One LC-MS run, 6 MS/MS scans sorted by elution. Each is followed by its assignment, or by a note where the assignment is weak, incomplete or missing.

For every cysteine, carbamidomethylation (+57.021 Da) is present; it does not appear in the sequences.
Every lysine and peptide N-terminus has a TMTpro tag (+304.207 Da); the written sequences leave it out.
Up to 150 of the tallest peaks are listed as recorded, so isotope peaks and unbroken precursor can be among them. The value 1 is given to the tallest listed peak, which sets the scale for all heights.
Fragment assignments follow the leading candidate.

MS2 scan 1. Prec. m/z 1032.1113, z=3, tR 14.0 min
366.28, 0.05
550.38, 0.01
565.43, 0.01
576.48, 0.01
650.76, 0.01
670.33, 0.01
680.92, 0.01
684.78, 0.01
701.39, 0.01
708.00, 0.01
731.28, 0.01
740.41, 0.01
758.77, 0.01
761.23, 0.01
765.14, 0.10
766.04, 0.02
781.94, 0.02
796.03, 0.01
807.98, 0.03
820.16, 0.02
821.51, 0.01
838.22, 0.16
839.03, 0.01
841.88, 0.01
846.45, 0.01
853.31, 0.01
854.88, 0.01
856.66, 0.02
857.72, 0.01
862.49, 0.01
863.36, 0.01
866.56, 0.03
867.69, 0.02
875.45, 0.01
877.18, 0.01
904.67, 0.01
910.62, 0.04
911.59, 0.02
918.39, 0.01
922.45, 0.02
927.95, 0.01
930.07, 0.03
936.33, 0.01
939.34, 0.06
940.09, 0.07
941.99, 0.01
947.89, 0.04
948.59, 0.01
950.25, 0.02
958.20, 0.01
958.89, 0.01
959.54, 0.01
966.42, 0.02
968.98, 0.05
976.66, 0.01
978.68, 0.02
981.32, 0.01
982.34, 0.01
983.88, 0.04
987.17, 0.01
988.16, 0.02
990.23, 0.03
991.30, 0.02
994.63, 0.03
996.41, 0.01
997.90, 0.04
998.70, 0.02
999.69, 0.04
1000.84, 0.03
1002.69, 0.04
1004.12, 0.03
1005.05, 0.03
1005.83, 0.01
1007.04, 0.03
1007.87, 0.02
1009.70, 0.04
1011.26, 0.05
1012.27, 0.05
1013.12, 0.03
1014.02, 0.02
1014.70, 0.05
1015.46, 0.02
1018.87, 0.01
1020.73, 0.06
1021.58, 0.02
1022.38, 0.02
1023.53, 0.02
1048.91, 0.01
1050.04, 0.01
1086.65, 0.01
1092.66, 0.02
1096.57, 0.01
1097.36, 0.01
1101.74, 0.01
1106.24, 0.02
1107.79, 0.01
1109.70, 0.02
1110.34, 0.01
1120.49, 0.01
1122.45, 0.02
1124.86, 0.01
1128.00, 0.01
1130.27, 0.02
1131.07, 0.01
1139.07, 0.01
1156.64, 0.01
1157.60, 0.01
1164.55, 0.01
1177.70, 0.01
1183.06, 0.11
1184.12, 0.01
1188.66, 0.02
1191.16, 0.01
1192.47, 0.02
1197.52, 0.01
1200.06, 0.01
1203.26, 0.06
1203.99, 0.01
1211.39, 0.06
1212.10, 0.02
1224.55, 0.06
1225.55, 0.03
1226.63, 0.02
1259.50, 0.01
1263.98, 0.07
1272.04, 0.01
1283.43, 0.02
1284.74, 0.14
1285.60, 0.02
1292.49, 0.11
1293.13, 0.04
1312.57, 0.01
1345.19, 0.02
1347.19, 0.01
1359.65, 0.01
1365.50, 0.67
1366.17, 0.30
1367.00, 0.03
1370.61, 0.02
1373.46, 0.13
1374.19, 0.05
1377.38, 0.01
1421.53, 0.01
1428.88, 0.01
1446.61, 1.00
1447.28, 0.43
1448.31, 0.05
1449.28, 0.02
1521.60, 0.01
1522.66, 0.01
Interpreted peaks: nothing assigned
Suggested sequence: no reliable match
Precursor neutral mass: 3093.312 Da

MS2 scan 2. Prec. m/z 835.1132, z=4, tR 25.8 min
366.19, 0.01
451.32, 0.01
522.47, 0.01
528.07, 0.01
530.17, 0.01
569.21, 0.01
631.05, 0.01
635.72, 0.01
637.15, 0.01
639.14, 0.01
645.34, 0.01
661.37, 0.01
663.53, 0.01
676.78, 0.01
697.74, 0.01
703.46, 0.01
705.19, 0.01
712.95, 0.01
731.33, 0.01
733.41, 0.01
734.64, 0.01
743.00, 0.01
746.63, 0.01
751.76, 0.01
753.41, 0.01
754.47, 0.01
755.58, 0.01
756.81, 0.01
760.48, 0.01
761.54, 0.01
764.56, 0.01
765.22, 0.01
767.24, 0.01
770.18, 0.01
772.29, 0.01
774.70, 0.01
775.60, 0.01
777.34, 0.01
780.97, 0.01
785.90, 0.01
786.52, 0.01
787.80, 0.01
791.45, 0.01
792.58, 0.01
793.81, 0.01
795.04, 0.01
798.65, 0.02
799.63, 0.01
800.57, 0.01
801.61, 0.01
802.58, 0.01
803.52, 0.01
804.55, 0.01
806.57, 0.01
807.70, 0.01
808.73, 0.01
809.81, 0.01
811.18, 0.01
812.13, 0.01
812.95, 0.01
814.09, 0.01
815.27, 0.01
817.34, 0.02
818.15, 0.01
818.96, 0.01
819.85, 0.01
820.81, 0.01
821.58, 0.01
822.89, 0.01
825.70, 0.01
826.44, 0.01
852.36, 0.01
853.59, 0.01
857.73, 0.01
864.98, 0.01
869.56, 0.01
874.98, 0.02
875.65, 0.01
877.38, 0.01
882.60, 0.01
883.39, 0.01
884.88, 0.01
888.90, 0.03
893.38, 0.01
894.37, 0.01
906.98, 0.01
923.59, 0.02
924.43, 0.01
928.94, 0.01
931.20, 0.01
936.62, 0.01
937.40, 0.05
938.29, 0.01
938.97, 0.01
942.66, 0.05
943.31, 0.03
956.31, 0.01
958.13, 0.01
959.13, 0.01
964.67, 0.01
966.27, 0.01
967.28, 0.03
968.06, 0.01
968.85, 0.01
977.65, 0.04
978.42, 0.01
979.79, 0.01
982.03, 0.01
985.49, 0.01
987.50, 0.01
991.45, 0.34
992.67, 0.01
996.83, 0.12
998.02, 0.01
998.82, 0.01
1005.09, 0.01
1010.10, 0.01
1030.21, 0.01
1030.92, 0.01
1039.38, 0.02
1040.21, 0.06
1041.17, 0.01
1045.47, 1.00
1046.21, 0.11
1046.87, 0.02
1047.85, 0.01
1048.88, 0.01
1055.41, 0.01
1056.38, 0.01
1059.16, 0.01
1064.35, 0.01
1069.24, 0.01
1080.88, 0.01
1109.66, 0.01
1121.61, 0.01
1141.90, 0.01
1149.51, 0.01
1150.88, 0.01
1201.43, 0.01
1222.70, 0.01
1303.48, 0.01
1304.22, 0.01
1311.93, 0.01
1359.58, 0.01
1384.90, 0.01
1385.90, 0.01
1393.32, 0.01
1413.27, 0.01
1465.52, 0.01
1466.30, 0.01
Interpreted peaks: nothing assigned
Suggested sequence: none found
Precursor neutral mass: 3336.424 Da

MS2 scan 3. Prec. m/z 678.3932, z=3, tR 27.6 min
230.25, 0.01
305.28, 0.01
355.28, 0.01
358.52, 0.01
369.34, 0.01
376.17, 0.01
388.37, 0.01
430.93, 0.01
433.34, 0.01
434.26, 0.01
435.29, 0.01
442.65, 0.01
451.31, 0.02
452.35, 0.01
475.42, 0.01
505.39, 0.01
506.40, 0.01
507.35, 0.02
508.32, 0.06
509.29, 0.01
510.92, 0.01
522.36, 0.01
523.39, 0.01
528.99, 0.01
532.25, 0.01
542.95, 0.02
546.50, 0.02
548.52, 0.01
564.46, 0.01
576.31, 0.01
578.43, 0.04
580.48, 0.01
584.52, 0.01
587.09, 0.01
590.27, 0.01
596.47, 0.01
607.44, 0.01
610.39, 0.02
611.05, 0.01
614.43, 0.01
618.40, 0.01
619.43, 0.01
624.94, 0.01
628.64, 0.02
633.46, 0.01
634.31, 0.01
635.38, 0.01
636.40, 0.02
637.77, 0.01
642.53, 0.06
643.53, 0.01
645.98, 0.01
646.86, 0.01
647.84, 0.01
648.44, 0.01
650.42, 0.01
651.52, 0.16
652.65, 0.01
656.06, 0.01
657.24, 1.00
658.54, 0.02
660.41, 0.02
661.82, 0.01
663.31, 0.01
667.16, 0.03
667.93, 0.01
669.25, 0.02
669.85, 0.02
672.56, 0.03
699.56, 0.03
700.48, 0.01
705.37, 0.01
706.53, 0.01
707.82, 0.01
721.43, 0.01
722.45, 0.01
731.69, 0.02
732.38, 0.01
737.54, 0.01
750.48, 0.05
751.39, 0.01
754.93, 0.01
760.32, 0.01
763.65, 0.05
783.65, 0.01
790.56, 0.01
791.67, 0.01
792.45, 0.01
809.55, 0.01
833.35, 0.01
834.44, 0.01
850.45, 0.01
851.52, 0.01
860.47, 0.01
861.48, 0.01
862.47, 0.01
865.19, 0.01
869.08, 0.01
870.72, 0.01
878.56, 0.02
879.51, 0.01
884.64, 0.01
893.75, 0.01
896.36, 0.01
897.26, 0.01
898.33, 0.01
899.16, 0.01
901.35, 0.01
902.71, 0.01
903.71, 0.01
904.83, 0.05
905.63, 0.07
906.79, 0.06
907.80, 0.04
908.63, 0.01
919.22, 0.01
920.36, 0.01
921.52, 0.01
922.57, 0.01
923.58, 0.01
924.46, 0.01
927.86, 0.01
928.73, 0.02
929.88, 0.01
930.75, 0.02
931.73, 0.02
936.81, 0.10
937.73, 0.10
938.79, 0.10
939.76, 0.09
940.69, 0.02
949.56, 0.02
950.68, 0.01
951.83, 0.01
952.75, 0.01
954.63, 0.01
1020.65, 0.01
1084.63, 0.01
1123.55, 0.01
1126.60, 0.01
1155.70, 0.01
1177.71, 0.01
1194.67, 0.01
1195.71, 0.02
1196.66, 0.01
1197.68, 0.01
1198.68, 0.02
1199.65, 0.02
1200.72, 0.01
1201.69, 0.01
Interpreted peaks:
m/z 451.31: y1+ +K
m/z 508.32: y2+ +G
m/z 636.40: y3+ +Q
m/z 750.48: y4+ +N
m/z 507.35: b3++ +KM[+15.9949]E
m/z 542.95: b4++ +A
m/z 578.43: b5++ +A
m/z 642.53: b6++ +Q
m/z 699.56: b7++ +N
m/z 763.65: b8++ +Q
m/z 672.56: p-H2O+++
m/z 452.35: y1+ iso1
m/z 509.29: y2+ iso1
m/z 751.39: y4+ iso1
Suggested sequence: KM[+15.9949]EAAQNQGK, probability 90%
Molecular formula: C68[13C]21H152N18[15N]6O26S | Error: +1.0 ppm | From protein: Ribosome-binding protein 1 (Rrbp1, F1M853) | Position in protein: 541-550 | Precursor neutral mass: 2032.158 Da | Residues the ladder does not order: K1-E3

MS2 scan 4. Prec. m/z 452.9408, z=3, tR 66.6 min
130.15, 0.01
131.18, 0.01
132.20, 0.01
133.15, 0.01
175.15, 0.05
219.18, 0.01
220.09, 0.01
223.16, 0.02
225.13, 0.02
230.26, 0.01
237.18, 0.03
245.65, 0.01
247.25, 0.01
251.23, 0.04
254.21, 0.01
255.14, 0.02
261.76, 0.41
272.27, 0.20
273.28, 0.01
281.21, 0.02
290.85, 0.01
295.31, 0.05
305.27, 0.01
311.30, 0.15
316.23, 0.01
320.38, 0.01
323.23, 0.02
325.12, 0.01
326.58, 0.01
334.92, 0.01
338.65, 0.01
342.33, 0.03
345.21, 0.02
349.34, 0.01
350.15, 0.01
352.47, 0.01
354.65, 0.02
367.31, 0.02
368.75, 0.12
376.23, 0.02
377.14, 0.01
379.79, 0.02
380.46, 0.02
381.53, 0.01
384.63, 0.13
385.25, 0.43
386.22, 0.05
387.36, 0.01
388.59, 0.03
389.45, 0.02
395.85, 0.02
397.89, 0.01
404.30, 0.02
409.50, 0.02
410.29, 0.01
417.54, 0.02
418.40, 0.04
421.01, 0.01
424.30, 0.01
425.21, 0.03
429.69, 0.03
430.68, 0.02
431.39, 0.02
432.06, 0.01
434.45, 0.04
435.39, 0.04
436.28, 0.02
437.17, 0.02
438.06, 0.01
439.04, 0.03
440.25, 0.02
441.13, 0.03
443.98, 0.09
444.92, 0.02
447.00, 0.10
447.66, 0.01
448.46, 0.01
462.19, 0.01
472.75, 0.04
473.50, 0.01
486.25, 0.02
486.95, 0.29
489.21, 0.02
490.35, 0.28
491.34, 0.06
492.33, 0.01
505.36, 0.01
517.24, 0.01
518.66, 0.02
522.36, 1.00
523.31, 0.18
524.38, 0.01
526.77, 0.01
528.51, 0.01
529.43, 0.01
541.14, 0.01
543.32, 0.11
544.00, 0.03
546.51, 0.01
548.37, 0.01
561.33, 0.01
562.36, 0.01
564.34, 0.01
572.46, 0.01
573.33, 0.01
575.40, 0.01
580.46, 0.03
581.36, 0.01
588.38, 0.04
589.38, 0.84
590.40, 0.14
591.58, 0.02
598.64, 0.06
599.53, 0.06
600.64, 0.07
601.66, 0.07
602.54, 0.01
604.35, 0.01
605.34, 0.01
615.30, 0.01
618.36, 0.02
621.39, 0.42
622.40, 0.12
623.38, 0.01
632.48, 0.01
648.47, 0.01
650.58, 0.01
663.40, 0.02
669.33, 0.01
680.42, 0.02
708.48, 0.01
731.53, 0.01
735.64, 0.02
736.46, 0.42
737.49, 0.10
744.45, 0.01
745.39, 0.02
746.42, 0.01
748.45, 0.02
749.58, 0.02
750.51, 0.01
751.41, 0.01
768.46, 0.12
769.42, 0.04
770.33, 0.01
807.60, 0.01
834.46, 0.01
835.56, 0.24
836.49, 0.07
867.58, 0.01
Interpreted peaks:
m/z 175.15: y1+ +R
m/z 272.27: y2+ +P
m/z 385.25: y3+ +L
m/z 522.36: y4+ +H
m/z 261.76: y4++
m/z 621.39: y5+ +V
m/z 311.30: y5++
m/z 768.46: y6+ +F
m/z 384.63: y6++
m/z 434.45: y7++ +V
m/z 490.35: b2+ +AN
m/z 589.38: b3+ +V
m/z 736.46: b4+ +F
m/z 368.75: b4++
m/z 835.56: b5+ +V
m/z 418.40: b5++
m/z 486.95: b6++ +H
m/z 543.32: b7++ +L
m/z 447.00: p-H2O+++
m/z 386.22: y3+ iso1
m/z 523.31: y4+ iso1
m/z 590.40: b3+ iso1
m/z 622.40: y5+ iso1
m/z 737.49: b4+ iso1
m/z 769.42: y6+ iso1
m/z 836.49: b5+ iso1
Suggested sequence: ANVFVHLPR, probability 99%
Molecular formula: C57[13C]7H102N16[15N]2O14 | Error: +0.5 ppm | From protein: Insulin-like growth factor-binding protein complex acid labile subunit (Igfals, P35859) | Position in protein: 235-243 | Precursor neutral mass: 1355.801 Da | Residues the ladder does not order: A1-N2

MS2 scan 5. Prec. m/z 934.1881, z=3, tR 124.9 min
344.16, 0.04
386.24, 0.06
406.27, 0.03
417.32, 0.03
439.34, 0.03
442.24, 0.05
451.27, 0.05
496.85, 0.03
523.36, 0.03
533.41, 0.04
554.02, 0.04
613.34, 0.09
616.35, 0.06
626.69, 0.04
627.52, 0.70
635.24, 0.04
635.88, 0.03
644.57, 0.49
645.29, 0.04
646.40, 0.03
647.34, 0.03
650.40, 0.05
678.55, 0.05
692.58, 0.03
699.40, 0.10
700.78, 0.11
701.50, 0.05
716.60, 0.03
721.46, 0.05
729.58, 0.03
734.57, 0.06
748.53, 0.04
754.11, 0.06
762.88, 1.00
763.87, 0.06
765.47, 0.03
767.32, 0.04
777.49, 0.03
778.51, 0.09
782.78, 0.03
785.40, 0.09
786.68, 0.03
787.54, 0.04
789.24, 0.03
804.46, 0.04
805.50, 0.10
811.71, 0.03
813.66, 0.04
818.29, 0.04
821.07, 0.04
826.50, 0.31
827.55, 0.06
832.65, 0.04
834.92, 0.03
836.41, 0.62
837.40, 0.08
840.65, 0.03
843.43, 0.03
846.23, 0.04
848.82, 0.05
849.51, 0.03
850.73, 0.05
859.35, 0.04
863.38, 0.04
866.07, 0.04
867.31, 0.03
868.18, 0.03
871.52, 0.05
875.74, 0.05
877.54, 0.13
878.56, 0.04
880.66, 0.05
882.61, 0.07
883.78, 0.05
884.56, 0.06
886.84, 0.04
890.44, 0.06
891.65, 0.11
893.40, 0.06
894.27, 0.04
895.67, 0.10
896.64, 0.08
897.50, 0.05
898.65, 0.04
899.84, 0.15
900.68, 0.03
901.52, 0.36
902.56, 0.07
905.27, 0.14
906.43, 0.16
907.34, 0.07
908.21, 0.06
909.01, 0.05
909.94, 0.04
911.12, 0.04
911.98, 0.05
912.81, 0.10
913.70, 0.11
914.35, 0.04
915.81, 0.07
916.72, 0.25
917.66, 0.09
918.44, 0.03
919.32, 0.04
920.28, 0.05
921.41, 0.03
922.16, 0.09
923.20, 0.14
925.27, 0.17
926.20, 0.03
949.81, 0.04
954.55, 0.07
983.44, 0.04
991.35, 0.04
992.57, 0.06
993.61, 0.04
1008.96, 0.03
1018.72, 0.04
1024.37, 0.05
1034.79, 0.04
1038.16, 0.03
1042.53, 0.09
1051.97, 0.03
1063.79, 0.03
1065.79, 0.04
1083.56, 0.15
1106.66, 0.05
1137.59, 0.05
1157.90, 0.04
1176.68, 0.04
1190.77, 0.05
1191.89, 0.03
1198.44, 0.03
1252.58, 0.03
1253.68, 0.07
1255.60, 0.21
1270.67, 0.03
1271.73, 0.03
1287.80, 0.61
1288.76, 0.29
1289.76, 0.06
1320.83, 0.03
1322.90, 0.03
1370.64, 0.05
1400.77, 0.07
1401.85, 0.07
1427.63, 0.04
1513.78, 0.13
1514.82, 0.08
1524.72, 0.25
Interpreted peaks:
m/z 1190.77: y10+
m/z 1287.80: y11+ +P
m/z 644.57: y11++
m/z 406.27: b1+ +T
m/z 650.40: b3+ +PF
m/z 721.46: b4+ +A
m/z 778.51: b5+ +G
m/z 877.54: b6+ +V
m/z 1106.66: b8+ +DN
m/z 1253.68: b9+ +F
m/z 627.52: b9++
m/z 1513.78: b11+ +FI
m/z 700.78: y12++ or b10++
m/z 905.27: y15++ or b14++
m/z 1191.89: y10+ iso1
m/z 1288.76: y11+ iso1
m/z 1514.82: b11+ iso1
Suggested sequence: TPFAGVDNFFIPPTNLIINHIR, probability 99%
Molecular formula: C126[13C]7H203N31[15N]2O33 | Error: +1.0 ppm | From protein: Follistatin-like 4 (Fstl4, A0A8I5ZYD0) | Position in protein: 587-608 | Precursor neutral mass: 2799.542 Da | Residues the ladder does not order: P2-F3, D7-N8, F10-I11, P13-R22

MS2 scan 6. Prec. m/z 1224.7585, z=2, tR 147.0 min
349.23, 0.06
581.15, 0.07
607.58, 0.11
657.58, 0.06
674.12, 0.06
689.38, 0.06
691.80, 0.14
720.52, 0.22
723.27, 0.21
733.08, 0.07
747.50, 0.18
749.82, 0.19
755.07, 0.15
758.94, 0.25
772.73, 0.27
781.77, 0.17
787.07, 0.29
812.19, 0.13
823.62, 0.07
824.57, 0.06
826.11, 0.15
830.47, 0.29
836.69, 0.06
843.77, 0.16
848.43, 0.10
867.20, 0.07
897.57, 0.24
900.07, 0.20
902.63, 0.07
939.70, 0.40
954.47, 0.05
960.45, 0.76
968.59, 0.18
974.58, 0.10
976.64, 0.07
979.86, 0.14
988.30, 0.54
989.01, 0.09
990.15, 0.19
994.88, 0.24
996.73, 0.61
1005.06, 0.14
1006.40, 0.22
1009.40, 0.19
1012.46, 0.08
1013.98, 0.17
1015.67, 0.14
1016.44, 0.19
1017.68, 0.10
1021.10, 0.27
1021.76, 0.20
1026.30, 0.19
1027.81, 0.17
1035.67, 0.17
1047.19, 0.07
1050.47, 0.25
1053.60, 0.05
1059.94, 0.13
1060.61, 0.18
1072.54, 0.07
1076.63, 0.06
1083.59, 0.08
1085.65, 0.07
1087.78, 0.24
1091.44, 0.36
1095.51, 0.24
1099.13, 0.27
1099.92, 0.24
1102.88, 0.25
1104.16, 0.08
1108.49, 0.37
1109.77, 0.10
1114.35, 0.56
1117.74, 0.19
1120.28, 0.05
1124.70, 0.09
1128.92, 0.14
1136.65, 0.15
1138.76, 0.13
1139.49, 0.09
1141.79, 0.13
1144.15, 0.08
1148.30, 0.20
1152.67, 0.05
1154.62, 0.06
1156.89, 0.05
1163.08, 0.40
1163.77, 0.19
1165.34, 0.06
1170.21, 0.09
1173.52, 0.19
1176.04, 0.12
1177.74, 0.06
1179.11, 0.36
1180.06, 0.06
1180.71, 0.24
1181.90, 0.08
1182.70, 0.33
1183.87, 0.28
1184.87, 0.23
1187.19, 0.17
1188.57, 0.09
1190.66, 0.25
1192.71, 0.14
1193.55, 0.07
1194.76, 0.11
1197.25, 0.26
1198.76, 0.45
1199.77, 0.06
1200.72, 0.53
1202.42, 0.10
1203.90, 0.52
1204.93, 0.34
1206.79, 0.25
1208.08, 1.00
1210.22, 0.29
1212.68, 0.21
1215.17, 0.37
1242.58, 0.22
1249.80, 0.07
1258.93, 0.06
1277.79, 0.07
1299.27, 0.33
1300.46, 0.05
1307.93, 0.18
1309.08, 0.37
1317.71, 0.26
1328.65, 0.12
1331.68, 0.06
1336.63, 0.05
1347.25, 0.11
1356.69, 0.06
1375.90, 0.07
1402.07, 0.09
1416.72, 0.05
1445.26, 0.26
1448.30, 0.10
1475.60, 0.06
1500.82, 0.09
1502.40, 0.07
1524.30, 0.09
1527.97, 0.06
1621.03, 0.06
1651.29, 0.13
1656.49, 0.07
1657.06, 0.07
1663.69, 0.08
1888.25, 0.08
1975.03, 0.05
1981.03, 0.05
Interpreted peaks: nothing assigned
Suggested sequence: no reliable match
Precursor neutral mass: 2447.502 Da

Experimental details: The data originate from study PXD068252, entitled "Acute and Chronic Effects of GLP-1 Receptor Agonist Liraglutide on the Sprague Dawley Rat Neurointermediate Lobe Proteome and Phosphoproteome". The origin of the sample is Rattus norvegicus. Recorded for this sample: material: neurointermediate lobe of pituitary; strain: Sprague Dawley; fraction: 12. Digestion: trypsin. For these measurements the instrument was Orbitrap Fusion Lumos and fragmentation was done by CID. The fragment scans are low resolution (about ±0.5 m/z).